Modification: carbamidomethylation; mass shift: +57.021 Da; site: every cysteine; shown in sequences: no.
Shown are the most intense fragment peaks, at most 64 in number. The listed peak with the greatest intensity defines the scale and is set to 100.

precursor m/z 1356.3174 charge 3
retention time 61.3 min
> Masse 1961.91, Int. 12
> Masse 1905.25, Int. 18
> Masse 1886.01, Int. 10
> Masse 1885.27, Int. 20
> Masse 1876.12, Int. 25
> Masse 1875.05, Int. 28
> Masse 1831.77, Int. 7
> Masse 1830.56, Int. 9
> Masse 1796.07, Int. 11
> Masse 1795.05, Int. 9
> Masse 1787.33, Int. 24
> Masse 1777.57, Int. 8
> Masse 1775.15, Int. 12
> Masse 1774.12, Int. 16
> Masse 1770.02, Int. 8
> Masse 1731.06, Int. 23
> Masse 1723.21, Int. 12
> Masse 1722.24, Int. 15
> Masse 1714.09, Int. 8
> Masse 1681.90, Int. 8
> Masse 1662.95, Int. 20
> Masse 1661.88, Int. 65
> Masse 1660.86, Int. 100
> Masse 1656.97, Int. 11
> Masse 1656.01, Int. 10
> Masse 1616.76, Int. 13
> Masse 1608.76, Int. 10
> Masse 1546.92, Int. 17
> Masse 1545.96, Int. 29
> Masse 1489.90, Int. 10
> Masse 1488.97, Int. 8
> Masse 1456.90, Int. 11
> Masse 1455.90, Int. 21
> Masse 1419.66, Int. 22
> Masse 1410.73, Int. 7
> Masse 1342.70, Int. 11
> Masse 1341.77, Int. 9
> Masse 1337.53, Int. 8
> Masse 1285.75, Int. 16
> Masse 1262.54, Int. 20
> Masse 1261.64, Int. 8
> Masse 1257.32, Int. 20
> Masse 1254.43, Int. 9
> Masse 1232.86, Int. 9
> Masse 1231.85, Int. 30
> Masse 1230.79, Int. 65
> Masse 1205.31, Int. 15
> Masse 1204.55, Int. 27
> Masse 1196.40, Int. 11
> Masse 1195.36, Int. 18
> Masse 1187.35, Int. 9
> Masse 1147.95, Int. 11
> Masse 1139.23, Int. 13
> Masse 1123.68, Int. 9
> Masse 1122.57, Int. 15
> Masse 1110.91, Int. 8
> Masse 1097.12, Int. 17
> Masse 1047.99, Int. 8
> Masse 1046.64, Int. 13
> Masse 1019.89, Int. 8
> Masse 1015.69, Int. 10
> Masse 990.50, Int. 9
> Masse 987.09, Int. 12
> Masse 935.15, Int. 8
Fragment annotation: {"y9+": 1046.64, "y11+": 1230.79, "y13+": 1488.97, "y14+": 1545.96, "y15+": 1660.86, "y16+": 1774.12, "y17+": 1875.05, "y18++": 1019.89, "y35+++": 1337.53, "b11+": 1285.75, "b12+": 1342.70, "b13+": 1455.90, "b15+": 1656.01, "b16+": 1770.02, "b18++": 1015.69, "b19++": 1097.12, "b20++": 1147.95, "b21++": 1204.55, "b22++": 1261.64, "b32++": 1795.05, "b33++": 1830.56, "y12-H2O+": 1341.77, "y31-H2O++": 1777.57, "b21-H2O++": 1195.36, "y11+ isotope": 1231.85, "b13+ isotope": 1456.90, "y14+ isotope": 1546.92, "b15+ isotope": 1656.97, "y15+ isotope": 1661.88, "y16+ isotope": 1775.15, "y17+ isotope": 1876.12}
Peptide candidates: {"GLEPVEPREDYGIAENFLYTLN(+0.98)GEEPSPIEVEAFNK": "90%"}
Chemical formula: C183H272N42O63; Calculated monoisotopic mass: 4065.9371 Da; Error: -1.7 ppm; Cleavages seen: 16 of 35; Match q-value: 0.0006; Taxon: Bacillus subtilis; Neutral mass: 4065.930 Da; Residues the ladder does not order: L2-Y11, A14-E15, F17-L18, P26-S27, P28-E32, F34-K36

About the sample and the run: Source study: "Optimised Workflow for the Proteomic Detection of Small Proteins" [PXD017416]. Material from Bacillus subtilis subsp. subtilis str. 168 was analysed. Sample details: strain: 168 trp+; material: cells (intracellular proteins); extract: Lys-C digest; method: LTQ Orbitrap Elite, CID. Fragmentation | CID. Fragment masses are of low resolution, good to about 0.5 m/z.